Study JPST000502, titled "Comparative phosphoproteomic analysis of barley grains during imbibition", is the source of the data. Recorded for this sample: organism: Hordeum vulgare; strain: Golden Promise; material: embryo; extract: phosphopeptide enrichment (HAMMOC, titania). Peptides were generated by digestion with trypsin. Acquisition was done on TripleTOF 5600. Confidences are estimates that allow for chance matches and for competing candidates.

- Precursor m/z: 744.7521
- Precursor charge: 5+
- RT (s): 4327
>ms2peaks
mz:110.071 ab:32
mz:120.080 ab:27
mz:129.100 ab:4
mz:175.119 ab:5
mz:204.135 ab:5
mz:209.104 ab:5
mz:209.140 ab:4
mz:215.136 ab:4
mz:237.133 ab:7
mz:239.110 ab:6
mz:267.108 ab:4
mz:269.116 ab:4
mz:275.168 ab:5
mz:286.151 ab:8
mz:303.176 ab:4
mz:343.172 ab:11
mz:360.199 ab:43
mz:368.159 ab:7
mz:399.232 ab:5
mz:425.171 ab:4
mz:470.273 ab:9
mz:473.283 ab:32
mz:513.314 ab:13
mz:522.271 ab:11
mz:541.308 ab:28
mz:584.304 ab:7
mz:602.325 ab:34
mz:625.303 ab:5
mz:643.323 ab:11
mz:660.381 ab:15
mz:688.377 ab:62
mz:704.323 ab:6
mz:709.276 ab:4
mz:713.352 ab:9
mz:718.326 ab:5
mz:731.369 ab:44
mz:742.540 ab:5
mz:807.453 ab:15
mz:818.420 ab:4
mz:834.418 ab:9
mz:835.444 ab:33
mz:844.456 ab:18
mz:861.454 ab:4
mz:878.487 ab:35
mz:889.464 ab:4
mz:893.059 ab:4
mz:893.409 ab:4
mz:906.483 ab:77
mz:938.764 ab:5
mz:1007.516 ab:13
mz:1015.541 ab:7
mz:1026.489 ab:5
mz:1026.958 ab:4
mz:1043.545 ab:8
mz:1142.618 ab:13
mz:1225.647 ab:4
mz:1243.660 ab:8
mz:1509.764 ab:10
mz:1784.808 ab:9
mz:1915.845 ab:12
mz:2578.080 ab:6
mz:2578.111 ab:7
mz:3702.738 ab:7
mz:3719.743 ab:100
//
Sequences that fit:
#1 TTDDGKREIAAFFAHVTHETGHMC(cam)YIEEIGGAR	90%
Mods: carbamidomethylation on C24
Mass error: -0.4 ppm
Share of listed intensity explained: 44%
Measured neutral mass: 3718.724 Da
Fragment assignments: 175.12 [y1 +R]; 303.18 [y3 +GA]; 360.20 [y4 +G]; 473.28 [y5 +I]; 602.33 [y6 +E]; 731.37 [y7 +E]; 844.46 [y8 +I]; 1007.52 [y9 +Y]; 718.33 [y12^2+ +HMC(cam)]; 286.15 [y3-NH3]; 343.17 [y4-NH3]; 713.35 [y7-H2O]; 3719.74 [prec]; 368.16 [int(THE)]; 399.23 [int(REI)]; 470.27 [int(REIA)]; 110.07 [Imm-H]; 120.08 [Imm-F]